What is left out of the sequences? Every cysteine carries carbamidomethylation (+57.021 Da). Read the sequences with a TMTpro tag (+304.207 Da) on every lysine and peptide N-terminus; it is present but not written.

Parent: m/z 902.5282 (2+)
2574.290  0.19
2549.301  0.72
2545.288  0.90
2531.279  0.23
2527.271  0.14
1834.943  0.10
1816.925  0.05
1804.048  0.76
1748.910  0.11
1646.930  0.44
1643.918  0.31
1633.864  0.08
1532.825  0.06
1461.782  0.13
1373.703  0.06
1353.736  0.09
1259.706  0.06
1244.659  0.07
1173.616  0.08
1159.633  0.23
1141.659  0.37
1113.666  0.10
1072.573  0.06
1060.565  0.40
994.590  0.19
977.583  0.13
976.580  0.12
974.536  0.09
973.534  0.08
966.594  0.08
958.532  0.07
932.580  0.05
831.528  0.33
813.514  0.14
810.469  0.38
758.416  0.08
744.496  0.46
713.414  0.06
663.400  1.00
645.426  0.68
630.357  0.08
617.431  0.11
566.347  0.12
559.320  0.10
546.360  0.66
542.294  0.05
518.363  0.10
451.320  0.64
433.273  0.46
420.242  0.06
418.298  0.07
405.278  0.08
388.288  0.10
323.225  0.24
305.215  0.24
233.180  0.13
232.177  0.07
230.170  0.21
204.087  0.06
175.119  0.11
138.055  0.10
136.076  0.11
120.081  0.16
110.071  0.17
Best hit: QLVVSYFPDK
Est. probability: 99%
Close rivals: none in contention
Formula: C73[13C]14H136N14[15N]4O22
Theoretical neutral mass: 1803.0428 Da
Mass error: -0.5 ppm
Intensity explained: 60%
Bonds covered: 9 of 9
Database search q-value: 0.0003
Precursor neutral mass: 1803.042 Da
Stretches of unproven order: none
Fragment ions: 120.081: imm(F); 136.076: imm(Y); 305.215: cleaved tag; 405.278: a1+; 433.273: b1+; 451.320: y1+; 518.363: a2+; 546.360: b2+; 566.347: y2+; 617.431: a3+; 645.426: b3+; 663.400: y3+; 744.496: b4+; 810.469: y4+; 813.514: b5-H2O+; 831.528: b5+; 966.594: a6+; 973.534: y5+; 974.536: y5+ isotope; 976.580: b6-H2O+; 977.583: b6-H2O+ isotope; 994.590: b6+; 1060.565: y6+; 1113.666: a7+; 1141.659: b7+; 1159.633: y7+; 1353.736: b9+; 1804.048: prec+

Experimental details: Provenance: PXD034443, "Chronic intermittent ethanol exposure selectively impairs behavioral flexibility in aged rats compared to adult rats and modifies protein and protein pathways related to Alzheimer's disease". The sample was taken from Rattus norvegicus. The proteins underwent trypsin digestion. Spectra were acquired on Q Exactive HF.